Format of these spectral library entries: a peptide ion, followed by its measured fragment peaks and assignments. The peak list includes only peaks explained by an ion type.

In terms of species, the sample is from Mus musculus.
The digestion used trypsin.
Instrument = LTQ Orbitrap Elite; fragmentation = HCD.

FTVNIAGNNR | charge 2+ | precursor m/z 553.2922
120.080 40 F immonium
173.128 13 internal TV-28
175.118 18 y1
185.128 4 internal IA
186.123 4 internal VN-28
200.139 11 internal NI-28
201.123 7 internal TV
214.118 14 internal VN
221.128 33 a2
228.134 7 internal NI
231.112 31 b2-18
249.123 26 b2
315.167 5 internal TVN
330.180 16 b3-18
428.253 5 internal TVNI
460.226 39 y4
462.235 10 b4
514.236 4 y5-17
531.263 100 y5
575.317 6 b5
644.346 31 y6
741.363 6 y7-17
758.389 65 y7
840.429 4 y8-17
857.457 41 y8
958.500 8 y9
Estimated confidence: 99%